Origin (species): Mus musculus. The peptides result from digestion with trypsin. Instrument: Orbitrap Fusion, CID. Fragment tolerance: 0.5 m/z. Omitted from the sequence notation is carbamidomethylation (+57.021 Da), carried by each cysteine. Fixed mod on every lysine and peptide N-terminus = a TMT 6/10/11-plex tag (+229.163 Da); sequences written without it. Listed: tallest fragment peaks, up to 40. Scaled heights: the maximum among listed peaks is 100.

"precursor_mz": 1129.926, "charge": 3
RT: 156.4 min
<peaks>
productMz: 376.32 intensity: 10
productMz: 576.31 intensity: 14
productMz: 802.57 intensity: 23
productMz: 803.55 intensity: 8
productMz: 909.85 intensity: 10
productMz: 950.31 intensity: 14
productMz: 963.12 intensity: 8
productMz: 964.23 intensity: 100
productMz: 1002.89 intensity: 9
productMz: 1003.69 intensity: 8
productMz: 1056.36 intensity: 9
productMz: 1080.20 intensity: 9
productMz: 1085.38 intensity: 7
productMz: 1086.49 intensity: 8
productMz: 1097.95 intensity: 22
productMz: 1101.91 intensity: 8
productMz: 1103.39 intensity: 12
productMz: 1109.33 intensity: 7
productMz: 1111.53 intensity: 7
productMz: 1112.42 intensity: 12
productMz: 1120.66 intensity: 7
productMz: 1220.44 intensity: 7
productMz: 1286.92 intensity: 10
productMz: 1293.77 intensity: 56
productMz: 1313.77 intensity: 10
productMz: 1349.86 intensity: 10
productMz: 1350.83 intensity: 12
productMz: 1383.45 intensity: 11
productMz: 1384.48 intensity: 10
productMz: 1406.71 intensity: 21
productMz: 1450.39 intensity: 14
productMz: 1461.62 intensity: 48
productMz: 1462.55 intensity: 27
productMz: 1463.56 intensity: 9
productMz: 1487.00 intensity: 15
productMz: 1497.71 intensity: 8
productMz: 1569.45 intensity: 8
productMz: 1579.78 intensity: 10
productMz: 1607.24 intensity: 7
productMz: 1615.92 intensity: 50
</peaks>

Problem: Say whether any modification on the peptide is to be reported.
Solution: Modifications to report: none.

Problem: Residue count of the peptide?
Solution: 23 residues.

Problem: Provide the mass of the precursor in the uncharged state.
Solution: M = (m/z − 1.00728) × 3 = 3386.756 Da.

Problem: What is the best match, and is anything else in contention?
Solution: WGCETTGQAYWKPSSSWDLISLK (99%)

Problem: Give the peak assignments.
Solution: y1 = 376.32 | y3 = 576.31 | y5 = 802.57 | y7 = 1103.39 | y11 = 1461.62 | y12^2 = 909.85 | y13^2 = 1002.89 | y19^2 = 1313.77 | y22^2 = 1487.00 | b9 = 1220.44 | b10 = 1383.45 | b11 = 1569.45 | b14^2 = 1056.36 | b18^2 = 1293.77 | b19^2 = 1349.86 | b20^2 = 1406.71 | b21^2 = 1450.39 | y7-H2O = 1085.38 | y7-NH3 = 1086.49 | b22-H2O^2 = 1497.71 | b6 or b12^2 = 964.23 | y5 13C = 803.55 | b10 13C = 1384.48 | y11 13C = 1462.55

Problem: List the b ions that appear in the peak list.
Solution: b9, b10, b11, b14, b18, b19, b20 and b21.